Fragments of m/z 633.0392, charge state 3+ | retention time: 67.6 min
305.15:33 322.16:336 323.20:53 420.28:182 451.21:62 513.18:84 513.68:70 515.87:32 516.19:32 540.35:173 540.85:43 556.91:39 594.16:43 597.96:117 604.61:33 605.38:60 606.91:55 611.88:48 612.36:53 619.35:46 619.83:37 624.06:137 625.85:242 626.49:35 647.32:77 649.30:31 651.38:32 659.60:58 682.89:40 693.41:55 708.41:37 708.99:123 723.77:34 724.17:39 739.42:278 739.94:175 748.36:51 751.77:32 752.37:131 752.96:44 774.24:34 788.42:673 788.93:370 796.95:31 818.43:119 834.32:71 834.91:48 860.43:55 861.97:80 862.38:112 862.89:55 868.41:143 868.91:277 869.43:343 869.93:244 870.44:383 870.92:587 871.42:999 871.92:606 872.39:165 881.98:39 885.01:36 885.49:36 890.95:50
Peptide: [+304.2071]-DLGVEK[+304.2071]PVEFR
Confidence: 99%
Calculated monoisotopic mass: 1896.0966 Da; Error: -0.4 ppm; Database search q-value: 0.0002; From protein: Uncharacterized protein (KY5_5092c, A0A291QE77); Position in protein: 150-160; Taxon: Streptomyces formicae; Precursor neutral mass: 1896.096 Da
Peak identities: y2 at 322.16, b1 at 420.28, y3 at 451.21, y6²⁺ at 540.35, b6²⁺ at 625.85, y5 at 647.32, y9²⁺ at 682.89, y10²⁺ at 739.42, b9²⁺ at 788.42, b5 at 818.43, b10²⁺ at 862.38

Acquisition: Sample from Streptomyces formicae. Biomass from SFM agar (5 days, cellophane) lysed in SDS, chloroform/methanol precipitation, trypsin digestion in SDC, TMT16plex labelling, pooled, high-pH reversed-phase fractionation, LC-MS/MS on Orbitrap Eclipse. The sample: material: whole-cell biomass; medium: SFM agar; time: 5 days growth. Protein cleavage by trypsin. The peptide ions were fragmented by CID; the mass spectrometer was Orbitrap Eclipse. Fragment tolerance: 0.5 m/z.